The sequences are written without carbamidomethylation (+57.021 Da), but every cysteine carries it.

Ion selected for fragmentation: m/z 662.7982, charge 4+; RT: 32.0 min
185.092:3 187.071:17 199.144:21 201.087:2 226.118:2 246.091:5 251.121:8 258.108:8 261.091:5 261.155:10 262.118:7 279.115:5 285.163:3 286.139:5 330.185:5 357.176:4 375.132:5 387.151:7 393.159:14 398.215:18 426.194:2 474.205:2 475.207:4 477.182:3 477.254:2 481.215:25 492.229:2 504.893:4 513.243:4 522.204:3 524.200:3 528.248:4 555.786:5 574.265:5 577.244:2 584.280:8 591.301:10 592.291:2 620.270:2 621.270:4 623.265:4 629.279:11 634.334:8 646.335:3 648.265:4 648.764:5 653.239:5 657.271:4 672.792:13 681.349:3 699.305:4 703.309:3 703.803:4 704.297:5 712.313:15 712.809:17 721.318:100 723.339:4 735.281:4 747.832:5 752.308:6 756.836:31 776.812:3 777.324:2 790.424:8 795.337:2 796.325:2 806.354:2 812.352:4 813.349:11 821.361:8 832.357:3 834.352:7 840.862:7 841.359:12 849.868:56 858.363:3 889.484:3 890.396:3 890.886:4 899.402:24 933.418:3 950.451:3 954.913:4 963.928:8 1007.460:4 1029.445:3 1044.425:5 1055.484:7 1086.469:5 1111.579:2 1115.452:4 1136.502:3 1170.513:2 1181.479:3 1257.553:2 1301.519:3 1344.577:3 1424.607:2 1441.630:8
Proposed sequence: VVMFNMEVGEAPSSDNKNDADHNK (prob. 99%)
PTMs: none
Molecular formula: C109H170N32O41S2
Precursor mass error: -0.2 ppm
Explained intensity: 83%
Protein: GOLD domain-containing protein (NEZAVI_LOCUS1012, A0A9P0E745)
Taxon: Nezara viridula
Neutral mass: 2647.164 Da
Residues whose order the peaks leave open: N16-K17, N23-K24
Interpreted peaks: internal-PS 185.09, internal-GE 187.07, b2+ 199.14, internal-EA 201.09, internal-NM 246.09, internal-MF-CO 251.12, internal-GEA 258.11, internal-ME 261.09, y2+ 261.16, internal-FN 262.12, internal-MF 279.12, internal-EVG 286.14, b3+ 330.19, internal-VGEA 357.18, internal-NME 375.13, internal-PSSD 387.15, internal-MFN 393.16, y3+ 398.22, internal-NMEV 474.21, b4+ 477.25, y13+++ 481.22, internal-VMFN 492.23, y14+++ 504.89, y4+ 513.24, internal-FNME 522.20, internal-MFNM 524.20, y9++ 528.25, b5-NH3+ 574.27, y10-NH3++ 577.24, y5+ 584.28, b5+ 591.30, y11-H2O++ 620.27, y11++ 629.28, y12++ 672.79, y6+ 699.31, y13-H2O++ 712.31, y13-NH3++ 712.81, y13++ 721.32, y14-H2O++ 747.83, y14++ 756.84, y7-H2O+ 795.34, y7-NH3+ 796.33, y15-H2O++ 812.35, y7+ 813.35, y15++ 821.36, b7-NH3+ 834.35, y16-H2O++ 840.86, y16-NH3++ 841.36, y16++ 849.87, y17-H2O++ 890.40, y17-NH3++ 890.89, y17++ 899.40, b8-NH3+ 933.42, b8+ 950.45, y18-H2O++ 954.91, y18++ 963.93, b9+ 1007.46, y19++ 1029.45, y9+ 1055.48, y20++ 1086.47, b10+ 1136.50, y10+ 1170.51, y11+ 1257.55, y12+ 1344.58, y13-NH3+ 1424.61, y13+ 1441.63

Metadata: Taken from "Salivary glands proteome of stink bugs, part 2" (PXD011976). organism=Nezara viridula. Experimental condition: material: salivary glands; sex and stage: mature female; extract: soluble protein extract, trypsin digest. The digesting enzyme was trypsin. The measurements were made on Q Exactive Plus.